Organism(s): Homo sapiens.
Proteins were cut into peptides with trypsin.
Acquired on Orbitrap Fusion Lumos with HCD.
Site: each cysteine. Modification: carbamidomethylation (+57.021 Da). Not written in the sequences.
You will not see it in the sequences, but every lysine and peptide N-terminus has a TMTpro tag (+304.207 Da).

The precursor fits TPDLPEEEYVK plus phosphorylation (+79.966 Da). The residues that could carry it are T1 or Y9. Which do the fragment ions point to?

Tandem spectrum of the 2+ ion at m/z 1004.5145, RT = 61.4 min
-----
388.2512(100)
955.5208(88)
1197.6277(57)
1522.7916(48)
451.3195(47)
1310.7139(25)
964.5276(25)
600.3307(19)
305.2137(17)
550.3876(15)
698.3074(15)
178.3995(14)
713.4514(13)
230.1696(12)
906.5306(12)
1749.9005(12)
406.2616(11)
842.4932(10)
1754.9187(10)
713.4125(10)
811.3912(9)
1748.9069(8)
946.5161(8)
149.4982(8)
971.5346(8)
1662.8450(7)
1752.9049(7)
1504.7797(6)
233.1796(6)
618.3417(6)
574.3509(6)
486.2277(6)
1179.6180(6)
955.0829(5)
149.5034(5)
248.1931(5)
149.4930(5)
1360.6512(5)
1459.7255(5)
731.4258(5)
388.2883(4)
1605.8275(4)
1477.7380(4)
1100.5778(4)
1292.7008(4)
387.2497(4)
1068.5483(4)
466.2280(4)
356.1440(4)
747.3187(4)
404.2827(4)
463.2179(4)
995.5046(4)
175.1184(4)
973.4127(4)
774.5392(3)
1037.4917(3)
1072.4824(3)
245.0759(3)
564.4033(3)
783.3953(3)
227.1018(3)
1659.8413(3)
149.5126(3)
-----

The ions y7 at 1197.6277, y8 at 1310.7139 and y10 at 1522.7916 fit T1 and not Y9. Modified at T1: T[+79.9663]PDLPEEEYVK.

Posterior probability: 99%
Annotation: 227.1018 = internal PE | 305.2137 = intact tag | 356.1440 = internal PEE | 451.3195 = y1 | 486.2277 = b1 | 550.3876 = y2 | 600.3307 = b3-H3PO4 | 698.3074 = b3 | 713.4125 = b4-H3PO4 | 713.4514 = y3 | 747.3187 = internal PEEEYV | 783.3953 = a4 | 811.3912 = b4 | 842.4932 = y4 | 955.5208 = prec-H3PO4²⁺ | 971.5346 = y5 | 995.5046 = prec-H2O²⁺ | 1037.4917 = b6 | 1068.5483 = b7-H3PO4 | 1100.5778 = y6 | 1179.6180 = y7-H2O | 1197.6277 = y7 | 1292.7008 = y8-H2O | 1310.7139 = y8 | 1360.6512 = b9-H3PO4 | 1459.7255 = b10-H3PO4 | 1504.7797 = y10-H2O | 1522.7916 = y10